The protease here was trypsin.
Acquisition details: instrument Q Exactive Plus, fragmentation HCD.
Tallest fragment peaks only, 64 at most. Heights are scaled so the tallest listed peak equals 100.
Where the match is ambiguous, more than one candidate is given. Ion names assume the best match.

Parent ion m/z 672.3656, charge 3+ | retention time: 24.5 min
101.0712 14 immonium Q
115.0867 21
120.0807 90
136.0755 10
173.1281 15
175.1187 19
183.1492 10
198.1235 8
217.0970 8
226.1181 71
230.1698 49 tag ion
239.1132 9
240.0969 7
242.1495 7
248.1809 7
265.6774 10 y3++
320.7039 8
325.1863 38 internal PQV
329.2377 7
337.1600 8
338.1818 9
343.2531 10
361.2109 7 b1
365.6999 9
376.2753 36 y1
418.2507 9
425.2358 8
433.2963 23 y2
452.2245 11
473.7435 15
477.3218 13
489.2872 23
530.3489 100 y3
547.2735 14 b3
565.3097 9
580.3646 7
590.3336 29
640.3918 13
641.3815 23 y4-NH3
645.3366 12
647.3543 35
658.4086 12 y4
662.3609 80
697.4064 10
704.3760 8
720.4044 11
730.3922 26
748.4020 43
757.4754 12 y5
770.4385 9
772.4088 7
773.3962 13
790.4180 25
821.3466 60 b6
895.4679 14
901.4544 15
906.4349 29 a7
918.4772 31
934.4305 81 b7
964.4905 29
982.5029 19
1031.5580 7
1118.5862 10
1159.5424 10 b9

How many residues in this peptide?
The peptide has 15 residues.

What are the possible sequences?
[TMT6plex]-MADC[Carbamidomethyl]GGLPQVVQPGK[TMT6plex]
Estimated confidence: 0.99
Runners-up: -

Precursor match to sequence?
Theoretical m/z 672.3655; mass error +0.2 ppm.

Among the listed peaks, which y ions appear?
y1, y2, y3, y4 and y5.